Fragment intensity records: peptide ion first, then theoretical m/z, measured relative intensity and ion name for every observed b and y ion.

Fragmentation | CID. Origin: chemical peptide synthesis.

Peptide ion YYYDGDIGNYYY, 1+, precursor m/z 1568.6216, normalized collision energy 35
(1224.484,100) (b10)
(1387.548,89) (b11)
(1061.421,37) (b9)
(890.357,30) (b7)
(1242.495,23) (y10)
(792.356,22) (y6)
(964.405,12) (y8)
(947.378,12) (b8)
(777.273,11) (b6)
(605.224,5) (b4)
(1079.432,5) (y9)
(662.246,3) (b5)
(490.197,3) (b3)
(907.383,3) (y7)
(679.272,2) (y5)
(1405.558,1) (y11)
(622.251,1) (y4)

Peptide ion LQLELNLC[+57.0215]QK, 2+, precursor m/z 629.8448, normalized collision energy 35
(1017.540,100) (y8)
(904.456,38) (y7)
(242.150,33) (b2)
(662.329,31) (y5)
(775.413,29) (y6)
(435.202,23) (y3)
(548.286,14) (y4)
(597.361,13) (b5)
(355.234,11) (b3)
(484.277,11) (b4)
(824.488,10) (b7)
(573.303,7) (y9++)
(1112.577,7) (b9)
(711.404,5) (b6)
(509.273,4) (y8++)
(984.518,4) (b8)
(275.171,2) (y2)
(388.210,1) (y6++)
(1145.598,1) (y9)

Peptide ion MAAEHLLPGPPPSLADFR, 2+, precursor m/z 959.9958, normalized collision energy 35
(1153.600,100) (y11)
(766.392,60) (b7)
(653.308,18) (b6)
(1266.684,16) (y12)
(1597.804,8) (b16)
(999.526,7) (y9)
(920.466,5) (b9)
(322.187,5) (y2)
(1379.768,4) (y13)
(1056.547,4) (y10)
(540.224,3) (b5)
(758.917,3) (y14++)
(902.473,2) (y8)
(863.444,2) (b8)
(894.476,1) (y17++)
(1017.519,1) (b10)
(1411.740,1) (b14)
(1744.873,1) (b17)
(872.940,1) (b17++)
(858.957,1) (y16++)
(690.388,1) (y13++)
(577.304,1) (y11++)
(621.336,1) (y5)
(437.214,1) (y3)
(1482.777,1) (b15)
(805.420,1) (y7)
(1516.827,1) (y14)
(1298.656,1) (b13)
(508.251,1) (y4)
(1211.624,1) (b12)
(708.367,1) (y6)
(500.267,1) (y9++)
(509.263,1) (b10++)
(633.846,1) (y12++)
(706.374,1) (b14++)
(403.165,1) (b4)
(274.122,1) (b3)
(741.892,1) (b15++)
(606.316,1) (b12++)
(1645.870,1) (y15)
(460.737,1) (b9++)

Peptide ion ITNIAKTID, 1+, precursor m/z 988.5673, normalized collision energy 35
(855.530,100) (b8)
(742.446,60) (b7)
(513.303,31) (b5)
(641.398,25) (b6)
(476.271,14) (y4)
(442.266,11) (b4)
(547.309,11) (y5)
(329.182,10) (b3)
(774.436,4) (y7)
(660.393,4) (y6)
(875.483,1) (y8)
(348.177,1) (y3)

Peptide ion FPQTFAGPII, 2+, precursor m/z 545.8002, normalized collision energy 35
(959.499,100) (b9)
(470.297,72) (y5)
(692.340,68) (b6)
(399.260,51) (y4)
(373.187,40) (b3)
(621.303,38) (b5)
(245.128,29) (b2)
(245.186,29) (y2)
(846.414,29) (b8)
(846.472,29) (y8)
(718.413,20) (y7)
(749.362,13) (b7)
(342.239,10) (y3)
(474.235,10) (b4)
(617.366,8) (y6)

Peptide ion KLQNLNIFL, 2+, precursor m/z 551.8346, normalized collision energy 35
(824.499,100) (b7)
(486.287,72) (b8++)
(279.170,50) (y2)
(971.567,21) (b8)
(412.753,19) (b7++)
(597.372,17) (b5)
(711.415,13) (b6)
(506.297,13) (y4)
(370.245,7) (b3)
(392.254,6) (y3)
(733.424,5) (y6)
(484.288,2) (b4)
(619.381,2) (y5)
(861.483,1) (y7)
(242.186,1) (b2)
(356.211,1) (b6++)
(974.567,1) (y8)

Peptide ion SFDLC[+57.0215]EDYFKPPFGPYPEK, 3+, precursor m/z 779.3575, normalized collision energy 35
(516.263,100) (y9++)
(580.311,43) (y10++)
(1031.520,39) (y9)
(350.135,25) (b3)
(735.377,22) (y12++)
(1177.451,21) (b9)
(1305.546,17) (b10)
(653.845,13) (y11++)
(1306.683,12) (y11)
(934.467,10) (y8)
(1159.615,10) (y10)
(750.329,10) (b12++)
(752.292,9) (b6)
(701.803,8) (b11++)
(235.108,8) (b2)
(867.319,8) (b7)
(463.219,8) (b4)
(690.346,6) (y6)
(1030.382,6) (b8)
(633.324,6) (y5)
(623.249,5) (b5)
(373.208,5) (y3)
(1095.480,2) (b18++)
(837.414,2) (y7)
(852.374,2) (b14++)
(276.155,1) (y2)
(467.737,1) (y8++)
(982.432,1) (b16++)
(419.211,1) (y7++)
(900.901,1) (b15++)
(1469.746,1) (y12)
(536.271,1) (y4)
(823.863,1) (b13++)
(1125.017,1) (y18++)
(1402.598,1) (b11)
(1703.741,1) (b14)

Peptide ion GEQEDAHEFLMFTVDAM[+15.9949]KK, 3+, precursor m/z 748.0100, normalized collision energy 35
(738.367,100) (y12++)
(717.803,27) (b12++)
(955.492,25) (y8)
(899.929,24) (y15++)
(707.376,24) (y6)
(842.415,23) (y14++)
(808.423,21) (y7)
(673.846,20) (y11++)
(1028.479,19) (y17++)
(608.307,16) (y5)
(644.269,15) (b11++)
(875.375,13) (b15++)
(493.280,12) (y4)
(543.770,11) (y9++)
(1156.491,10) (b10)
(896.338,10) (b8)
(1048.459,9) (b18++)
(767.295,9) (b7)
(806.897,8) (y13++)
(1043.406,8) (b9)
(478.250,8) (y8++)
(578.749,7) (b10++)
(1287.531,7) (b11)
(817.861,6) (b14++)
(630.237,6) (b6)
(559.199,6) (b5)
(600.312,6) (y10++)
(522.207,6) (b9++)
(1086.532,6) (y9)
(768.327,5) (b13++)
(354.191,4) (y6++)
(404.715,3) (y7++)
(315.130,3) (b3)
(444.173,2) (b4)
(1199.616,2) (y10)
(1093.001,2) (y18++)
(247.144,2) (y4++)
(275.208,2) (y2)
(422.243,1) (y3)
(1434.599,1) (b12)
(384.151,1) (b7++)
(1346.685,1) (y11)
(1967.815,1) (b17)
(1749.742,1) (b15)
(1634.716,1) (b14)
(1820.780,1) (b16)
(1535.647,1) (b13)

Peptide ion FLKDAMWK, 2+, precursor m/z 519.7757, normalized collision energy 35
(778.392,100) (y6)
(650.297,45) (y5)
(389.699,39) (y6++)
(504.282,28) (b4)
(446.241,24) (y7++)
(446.723,24) (b7++)
(535.270,22) (y4)
(892.439,21) (b7)
(706.359,15) (b6)
(261.160,12) (b2)
(333.192,11) (y2)
(891.476,8) (y7)
(464.233,6) (y3)
(575.319,3) (b5)
(288.163,2) (b5++)
(268.138,1) (y4++)
(147.113,1) (y1)
(353.683,1) (b6++)

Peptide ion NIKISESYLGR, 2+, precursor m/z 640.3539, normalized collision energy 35
(526.790,100) (y9++)
(811.394,93) (y7)
(924.479,84) (y8)
(469.313,30) (b4)
(1052.573,29) (y9)
(595.320,18) (y5)
(583.332,12) (y10++)
(724.362,10) (y6)
(356.229,7) (b3)
(228.134,7) (b2)
(685.388,6) (b6)
(508.288,5) (y4)
(556.345,5) (b5)
(232.140,2) (y2)
(1048.567,2) (b9)
(345.224,2) (y3)
(772.420,1) (b7)
(935.483,1) (b8)
(1105.589,1) (b10)
(468.245,1) (b8++)
(553.298,1) (b10++)
(406.201,1) (y7++)
(298.164,1) (y5++)
(462.743,1) (y8++)
(343.198,1) (b6++)
(524.787,1) (b9++)

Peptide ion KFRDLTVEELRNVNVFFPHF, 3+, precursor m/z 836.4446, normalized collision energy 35
(1054.568,100) (b17++)
(981.018,30) (y16++)
(981.034,30) (b16++)
(907.446,16) (y7)
(907.500,16) (b15++)
(400.198,9) (y3)
(695.375,7) (y11++)
(857.965,6) (b14++)
(1118.584,4) (b9)
(1103.094,4) (b18++)
(694.335,3) (y5)
(694.388,3) (b11++)
(303.145,3) (y2)
(547.266,3) (y4)
(547.299,3) (b4)
(989.541,2) (b8)
(1120.557,2) (y9)
(1038.531,1) (y17++)
(1171.624,1) (b19++)
(800.944,1) (b13++)
(751.410,1) (b12++)
(793.403,1) (y6)
(759.896,1) (y12++)
(1116.582,1) (y18++)
(1006.515,1) (y8)
(432.272,1) (b3)
(761.430,1) (b6)
(860.499,1) (b7)
(660.383,1) (b5)
(616.338,1) (b10++)
(924.476,1) (y15++)
(1231.668,1) (b10)
(559.796,1) (b9++)
(495.274,1) (b8++)
(381.219,1) (b6++)
(1387.769,1) (b11)
(1276.659,1) (y10)
(397.205,1) (y6++)
(1518.785,1) (y12)
(430.753,1) (b7++)
(454.227,1) (y7++)
(1389.743,1) (y11)
(274.137,1) (y4++)
(274.153,1) (b4++)
(276.171,1) (b2)
(1501.812,1) (b12)
(1600.881,1) (b13)
(1961.028,1) (y16)
(1961.060,1) (b16)
(1714.923,1) (b14)
(1813.992,1) (b15)

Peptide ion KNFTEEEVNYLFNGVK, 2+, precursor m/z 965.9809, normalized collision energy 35
(1182.615,100) (y10)
(1311.658,88) (y11)
(954.504,85) (y8)
(1053.573,78) (y9)
(677.398,62) (y6)
(843.394,59) (b14++)
(892.928,57) (b15++)
(1367.648,52) (b11)
(840.461,51) (y7)
(1440.701,50) (y12)
(564.314,50) (y5)
(1541.748,48) (y13)
(878.389,46) (b7)
(749.346,40) (b6)
(1688.817,38) (y14)
(1254.564,38) (b10)
(1802.859,29) (y15)
(1514.716,29) (b12)
(1091.500,28) (b9)
(417.246,26) (y4)
(620.304,23) (b5)
(977.457,22) (b8)
(844.912,20) (y14++)
(1784.849,17) (b15)
(491.261,12) (b4)
(303.203,11) (y3)
(771.378,11) (y13++)
(684.328,9) (b11++)
(1685.781,8) (b14)
(1628.759,8) (b13)
(720.854,8) (y12++)
(546.254,7) (b9++)
(390.214,6) (b3)
(527.290,3) (y9++)
(489.232,1) (b8++)

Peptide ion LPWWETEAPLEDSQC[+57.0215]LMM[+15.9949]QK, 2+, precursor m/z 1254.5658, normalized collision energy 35
(1495.659,100) (y12)
(1566.696,37) (y13)
(1013.473,26) (b8)
(1041.453,18) (y8)
(1156.479,13) (y9)
(1796.786,13) (y15)
(942.436,13) (b7)
(1223.609,9) (b10)
(1467.679,8) (b12)
(1149.497,8) (y18++)
(1285.522,7) (y10)
(1695.739,7) (y14)
(712.345,6) (b5)
(1925.829,6) (y16)
(826.362,6) (y6)
(1352.652,6) (b11)
(1198.024,5) (y19++)
(553.247,4) (y4)
(1056.458,3) (y17++)
(813.393,3) (b6)
(583.303,3) (b4)
(1955.884,3) (b16)
(666.331,3) (y5)
(1682.770,3) (b14)
(422.207,2) (y3)
(1398.606,2) (y11)
(1110.526,2) (b9)
(783.852,2) (y13++)
(397.223,1) (b3)
(954.421,1) (y7)
(1842.800,1) (b15)
(1554.711,1) (b13)
(898.897,1) (y15++)
(963.418,1) (y16++)
(748.333,1) (y12++)
(699.807,1) (y11++)
(848.373,1) (y14++)
(643.265,1) (y10++)

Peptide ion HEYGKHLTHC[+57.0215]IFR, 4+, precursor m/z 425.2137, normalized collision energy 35
(361.855,100) (y8+++)
(368.518,75) (b9+++)
(417.208,61) (y6++)
(542.279,43) (y8++)
(552.273,42) (b9++)
(322.187,35) (y2)
(595.302,35) (y4)
(298.155,34) (y4++)
(473.750,33) (y7++)
(366.684,31) (y5++)
(477.915,28) (y11+++)
(435.271,25) (y3)
(615.289,21) (b5)
(267.109,17) (b2)
(376.677,17) (b6++)
(175.119,17) (y1)
(487.194,15) (b4)
(289.149,13) (b7+++)
(404.554,13) (y9+++)
(459.556,10) (b11+++)
(508.579,9) (b12+++)
(251.454,8) (b6+++)
(752.347,7) (b6)
(632.288,7) (b10++)
(833.409,5) (y6)
(308.148,4) (b5++)
(606.327,4) (y9++)
(483.743,4) (b8++)
(433.219,4) (b7++)
(430.172,4) (b3)
(278.474,3) (y6+++)
(244.100,3) (b4++)
(316.169,3) (y7+++)
(634.838,3) (y10++)
(732.361,2) (y5)
(966.479,2) (b8)
(716.369,2) (y11++)
(688.830,2) (b11++)
(134.058,1) (b2++)
(218.139,1) (y3++)
(762.364,1) (b12++)
(423.561,1) (y10+++)
(865.432,1) (b7)
(205.768,1) (b5+++)
(946.493,1) (y7)
(780.891,1) (y12++)